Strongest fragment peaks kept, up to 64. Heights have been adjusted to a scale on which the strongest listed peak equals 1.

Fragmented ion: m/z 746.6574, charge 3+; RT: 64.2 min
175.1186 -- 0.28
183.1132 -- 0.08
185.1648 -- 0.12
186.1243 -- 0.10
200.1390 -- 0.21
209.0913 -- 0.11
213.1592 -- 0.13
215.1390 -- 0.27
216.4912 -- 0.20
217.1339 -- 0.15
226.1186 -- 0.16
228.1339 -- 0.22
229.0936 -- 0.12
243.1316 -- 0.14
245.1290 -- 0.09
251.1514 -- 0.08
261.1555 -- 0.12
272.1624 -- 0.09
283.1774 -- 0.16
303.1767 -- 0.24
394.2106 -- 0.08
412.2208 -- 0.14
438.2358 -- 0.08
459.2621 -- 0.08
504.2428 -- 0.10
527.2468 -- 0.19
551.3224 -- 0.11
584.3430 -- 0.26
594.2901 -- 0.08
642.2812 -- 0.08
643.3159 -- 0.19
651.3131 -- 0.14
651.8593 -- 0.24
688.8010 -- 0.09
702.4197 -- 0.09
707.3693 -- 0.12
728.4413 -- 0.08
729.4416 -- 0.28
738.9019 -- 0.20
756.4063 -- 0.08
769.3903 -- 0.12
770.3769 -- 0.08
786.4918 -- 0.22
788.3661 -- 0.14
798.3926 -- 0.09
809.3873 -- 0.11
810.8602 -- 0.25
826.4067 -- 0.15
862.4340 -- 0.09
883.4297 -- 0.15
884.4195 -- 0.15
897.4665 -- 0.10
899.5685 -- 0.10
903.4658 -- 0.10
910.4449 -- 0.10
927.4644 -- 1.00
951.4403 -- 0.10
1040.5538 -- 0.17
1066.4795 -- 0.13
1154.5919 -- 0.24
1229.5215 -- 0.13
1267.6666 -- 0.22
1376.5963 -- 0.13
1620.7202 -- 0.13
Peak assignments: 261.16 -> y(2) +NK; 504.24 -> y(4) +NE; 651.31 -> y(5) +F; 788.37 -> y(6) +H; 951.44 -> y(7) +Y; 1066.48 -> y(8) +D; 1229.52 -> y(9) +Y; 1376.60 -> y(10) +F; 688.80 -> y(10)^2; 1620.72 -> y(12) +PF; 810.86 -> y(12)^2; 243.13 -> b(2) +LE; 215.14 -> a(2)
Best candidate: LENNM[Oxidation]PFFYDYHFNENK (prob. 0.99)
PTMs: oxidation on M5 | Molecular formula: C103H136N24O31S | Calculated mass: 2236.9524 Da | Intensity explained: 19% | Bonds covered: 10 of 16 | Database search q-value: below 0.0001 | Species: Mus musculus

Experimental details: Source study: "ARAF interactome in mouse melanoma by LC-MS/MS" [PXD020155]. The sample originates from Mus musculus. Conditions of this sample: strain: NRAS-mutated mouse melanoma cells; material: cultured melanoma cells; medium: HAM F-12 with 10% fetal bovine serum; extract: anti-ARAF immunoprecipitation, on-bead tryptic digest. The proteins were cleaved with trypsin. The fragmentation method was HCD, and the measurements were made on Q Exactive HF-X.